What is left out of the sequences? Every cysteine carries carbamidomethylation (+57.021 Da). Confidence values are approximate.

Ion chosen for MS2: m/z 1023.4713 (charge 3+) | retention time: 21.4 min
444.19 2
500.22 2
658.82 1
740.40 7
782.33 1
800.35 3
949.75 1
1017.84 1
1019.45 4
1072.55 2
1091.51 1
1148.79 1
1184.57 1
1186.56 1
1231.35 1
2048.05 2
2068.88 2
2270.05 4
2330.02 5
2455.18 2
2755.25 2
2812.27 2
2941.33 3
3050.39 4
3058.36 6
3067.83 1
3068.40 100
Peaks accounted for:
740.40,y7
1091.51,y19^2+
1184.57,y21^2+ +VS
2455.18,y22 +S
2755.25,y25 +EGN
2812.27,y26 +G
500.22,b6
800.35,b9 +NSV
782.33,b9-H2O
3068.40,prec
Likeliest peptide: GAQGEGNSVSLDFQNSYM(ox)SKPDPPPSQSK, very likely
Modified residues: oxidation on M18; Error: +3.0 ppm; Explained intensity: 74%; Bond coverage: 8 of 28; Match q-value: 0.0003; Protein: Tight junction protein 1 (Tjp1, P39447); Position in protein: 1451-1479; Protein's organism: Mus musculus; Observed mass: 3067.392 Da; Residues the ladder does not order: G1-Q3, E5-G6, L11-D22, P23-K29

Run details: Sample source (organism): Mus musculus. Conditions of this sample: material: bone marrow myeloma cells; treatment: immunoprecipitation with anti-YBX1 antibody; extract: YBX1 immunoprecipitate, in-gel trypsin digest. The peptides result from digestion with trypsin. Instrument: Q Exactive HF, CID.